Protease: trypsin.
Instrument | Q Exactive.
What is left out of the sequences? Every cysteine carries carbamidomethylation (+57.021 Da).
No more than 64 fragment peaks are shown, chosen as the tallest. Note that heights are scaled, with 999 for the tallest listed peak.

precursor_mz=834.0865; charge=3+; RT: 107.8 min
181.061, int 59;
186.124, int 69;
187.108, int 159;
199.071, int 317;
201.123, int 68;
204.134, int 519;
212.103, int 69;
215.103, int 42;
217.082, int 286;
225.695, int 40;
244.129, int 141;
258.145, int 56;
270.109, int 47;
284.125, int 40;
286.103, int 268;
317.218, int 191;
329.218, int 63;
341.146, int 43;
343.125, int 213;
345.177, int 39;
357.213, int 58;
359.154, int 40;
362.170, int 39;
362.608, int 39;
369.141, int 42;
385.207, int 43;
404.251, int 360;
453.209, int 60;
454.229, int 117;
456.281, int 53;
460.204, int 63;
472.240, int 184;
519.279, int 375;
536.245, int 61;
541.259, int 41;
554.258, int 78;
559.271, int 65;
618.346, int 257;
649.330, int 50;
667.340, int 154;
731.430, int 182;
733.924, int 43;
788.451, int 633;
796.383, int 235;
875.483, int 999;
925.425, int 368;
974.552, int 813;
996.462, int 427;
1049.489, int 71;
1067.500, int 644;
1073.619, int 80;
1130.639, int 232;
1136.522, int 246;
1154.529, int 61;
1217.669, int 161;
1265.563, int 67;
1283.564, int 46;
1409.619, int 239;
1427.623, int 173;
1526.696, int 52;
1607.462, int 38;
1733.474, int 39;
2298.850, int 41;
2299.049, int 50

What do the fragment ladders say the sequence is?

A precursor at m/z 834.0865 with charge 3+ means a neutral mass of 2499.238 Da.

The y-ion series, read from the C-terminus, with a start of 19.018 (water plus a proton):
y2 204.134: +185.116 = a gap that fits G + K (order open)
y3 317.218: +113.084 = L/I
y4 404.251: +87.033 = S
y5 519.279: +115.028 = D
y6 618.346: +99.067 = V
y7 731.430: +113.084 = L/I
y8 788.451: +57.021 = G
y9 875.483: +87.032 = S
y10 974.552: +99.069 = V
y11 1073.619: +99.067 = V
y12 1130.639: +57.020 = G
y13 1217.669: +87.030 = S
Gap from the last y ion to MH+: 1282.58 = residues left unassigned

b series, N-terminal residue first, counted from a proton (1.007):
b? 453.209: +452.202 = residues left unassigned
b? 554.258: +101.049 = T
b? 667.340: +113.082 = L/I
b? 796.383: +129.043 = E
b? 925.425: +129.042 = E
b? 996.462: +71.037 = A
b? 1067.500: +71.038 = A
b? 1154.529: +87.029 = S
b? 1283.564: +129.035 = E
b? 1427.623: +144.059 = a gap that fits G + S (order open)
b? 1526.696: +99.073 = V

That gives [452.202]TLEEAASESGVVSGLVDSL[185.116]; these steps do not settle the rest. Any L could be I.

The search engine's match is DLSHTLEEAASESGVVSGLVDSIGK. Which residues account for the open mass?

Gap 452.202 -> DLSH (452.202)
Gap 185.116 -> GK (185.116)
Whole peptide: calculated 2499.234 Da, measured 2499.238.

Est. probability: 0.99
Explained peaks: 204.134: y2, 317.218: y3, 404.251: y4, 519.279: y5, 618.346: y6, 731.430: y7, 788.451: y8, 875.483: y9, 974.552: y10, 1073.619: y11, 1130.639: y12, 1217.669: y13, 453.209: b4, 554.258: b5, 667.340: b6, 796.383: b7, 925.425: b8, 996.462: b9, 1067.500: b10, 1154.529: b11, 1283.564: b12, 1427.623: b14, 1526.696: b15, 186.124: y2-H2O, 187.108: y2-NH3, 357.213: y7-H2O^2+, 536.245: b5-H2O, 649.330: b6-H2O, 1049.489: b10-H2O, 1136.522: b11-H2O, 1265.563: b12-H2O, 1409.619: b14-H2O, 201.123: a2, 199.071: int(SE-H2O), 215.103: int(VD), 217.082: int(SE), 244.129: int(SGV), 258.145: int(SGL), 359.154: int(EAAS), 385.207: int(GLVD)